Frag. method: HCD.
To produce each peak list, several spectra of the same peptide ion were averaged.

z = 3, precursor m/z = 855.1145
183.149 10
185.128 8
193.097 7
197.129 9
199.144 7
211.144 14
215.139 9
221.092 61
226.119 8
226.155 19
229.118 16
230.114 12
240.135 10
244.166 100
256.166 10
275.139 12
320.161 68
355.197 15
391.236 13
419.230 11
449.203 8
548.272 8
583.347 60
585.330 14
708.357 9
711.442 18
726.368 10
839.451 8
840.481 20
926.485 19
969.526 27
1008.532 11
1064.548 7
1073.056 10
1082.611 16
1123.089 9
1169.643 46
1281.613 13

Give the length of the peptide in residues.
Residue count: 23.

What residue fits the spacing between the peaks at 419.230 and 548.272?
For a gap of 129.042, the match is glutamate (E), with residue mass 129.043.

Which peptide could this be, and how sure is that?
YGVVEFDKNGTAISLEEKPLEPK (0.99)

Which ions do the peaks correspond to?
244.166 is y2, 320.161 is b3, 221.092 is b2, 583.347 is y5, 1169.643 is y10, 969.526 is y8, 840.481 is y7, 226.155 is y2-H2O, 926.485 is y17-NH3++, 711.442 is y6, 1082.611 is y9, 229.118 is VE internal, 355.197 is y3-H2O, 211.144 is PL internal, 585.330 is y10++, 1281.613 is b12, 391.236 is a4, 230.114 is GTA internal, 1008.532 is y18++, 419.230 is b4, 256.166 is GVV internal, 1073.056 is y19++, 183.149 is PL-CO internal, 185.128 is AI internal, 548.272 is b5, 1064.548 is y19-NH3++, 193.097 is a2, 199.144 is VV internal

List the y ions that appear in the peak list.
y2, y5, y6, y7, y8, y9, y10, y18 and y19.